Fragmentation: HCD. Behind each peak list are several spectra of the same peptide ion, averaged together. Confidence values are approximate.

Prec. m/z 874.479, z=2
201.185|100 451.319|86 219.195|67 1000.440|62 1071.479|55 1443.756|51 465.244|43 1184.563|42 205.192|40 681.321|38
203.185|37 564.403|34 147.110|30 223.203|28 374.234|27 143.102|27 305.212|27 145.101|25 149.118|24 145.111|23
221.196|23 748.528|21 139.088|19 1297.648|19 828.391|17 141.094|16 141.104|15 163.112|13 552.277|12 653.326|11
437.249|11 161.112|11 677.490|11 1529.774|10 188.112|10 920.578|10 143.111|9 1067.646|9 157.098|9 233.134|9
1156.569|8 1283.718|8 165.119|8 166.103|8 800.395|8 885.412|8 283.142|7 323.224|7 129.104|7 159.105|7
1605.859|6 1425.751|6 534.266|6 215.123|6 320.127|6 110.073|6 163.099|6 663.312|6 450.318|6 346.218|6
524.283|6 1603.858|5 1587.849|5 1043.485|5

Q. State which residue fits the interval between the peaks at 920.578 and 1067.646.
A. Gap: 147.068 | Match: phenylalanine (F) | Residue mass: 147.068

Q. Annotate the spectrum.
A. {"y1": 451.319, "y2": 564.403, "y3": 677.490, "y4": 748.528, "y6": 920.578, "y7": 1067.646, "y9": 1283.718, "b1": 465.244, "b2": 552.277, "b3": 681.321, "b4": 828.391, "b5": 885.412, "b6": 1000.440, "b7": 1071.479, "b8": 1184.563, "b9": 1297.648, "b2-H2O": 534.266, "b3-H2O": 663.312, "a1": 437.249, "a2": 524.283, "a3": 653.326, "a4": 800.395, "a7": 1043.485, "a8": 1156.569, "internal FGD": 320.127, "intact tag": 305.212}

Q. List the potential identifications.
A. (+304.21)-C(+57.02)SEFGDAIIK(+304.21) (secure)

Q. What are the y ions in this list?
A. y1, y2, y3, y4, y6, y7 and y9.

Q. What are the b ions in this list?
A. b1, b2, b3, b4, b5, b6, b7, b8 and b9.

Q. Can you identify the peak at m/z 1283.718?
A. The signal at m/z 1283.718 is annotated y9: the last 9 residues (SEFGDAIIK), charge 1+.